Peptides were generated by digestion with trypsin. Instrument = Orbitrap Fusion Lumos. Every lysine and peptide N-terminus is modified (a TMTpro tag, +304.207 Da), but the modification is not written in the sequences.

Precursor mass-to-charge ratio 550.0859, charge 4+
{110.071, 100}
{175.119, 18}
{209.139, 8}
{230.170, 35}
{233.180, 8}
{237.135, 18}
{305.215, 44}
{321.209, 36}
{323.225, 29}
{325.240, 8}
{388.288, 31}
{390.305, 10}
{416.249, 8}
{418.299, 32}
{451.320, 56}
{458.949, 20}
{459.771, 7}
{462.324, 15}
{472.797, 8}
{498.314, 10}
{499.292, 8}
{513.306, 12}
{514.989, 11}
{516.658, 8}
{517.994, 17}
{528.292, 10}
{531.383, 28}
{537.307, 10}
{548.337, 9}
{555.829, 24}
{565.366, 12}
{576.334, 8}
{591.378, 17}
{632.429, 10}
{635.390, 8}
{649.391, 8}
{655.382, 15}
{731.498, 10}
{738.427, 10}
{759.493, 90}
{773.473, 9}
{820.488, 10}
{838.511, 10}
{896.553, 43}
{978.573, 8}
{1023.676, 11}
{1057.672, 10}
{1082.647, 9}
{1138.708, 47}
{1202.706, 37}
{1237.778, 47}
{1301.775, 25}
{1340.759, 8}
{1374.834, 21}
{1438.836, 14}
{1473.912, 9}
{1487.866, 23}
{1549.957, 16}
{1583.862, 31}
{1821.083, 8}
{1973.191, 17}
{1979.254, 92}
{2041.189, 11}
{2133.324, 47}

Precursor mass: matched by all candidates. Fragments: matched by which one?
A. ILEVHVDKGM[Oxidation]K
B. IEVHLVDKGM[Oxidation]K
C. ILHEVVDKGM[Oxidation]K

A, peptide ILEVHVDKGM[Oxidation]K. Matched b and y ions stand at 13 for A, 9 for B and 10 for C.

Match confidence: very high, 99%
Peak identities:
110.071 → imm(H)
305.215 → tag ion
390.305 → a1
418.299 → b1
451.320 → y1
498.314 → b6^2
513.306 → y8^3
514.989 → b8^3
531.383 → b2
555.829 → b7^2
591.378 → y3-CH4SO
632.429 → a3
655.382 → y3
731.498 → a4
759.493 → b4
896.553 → b5
1023.676 → y4-CH4SO
1138.708 → y5-CH4SO
1202.706 → y5
1237.778 → y6-CH4SO
1301.775 → y6
1374.834 → y7-CH4SO
1438.836 → y7
1473.912 → y8-CH4SO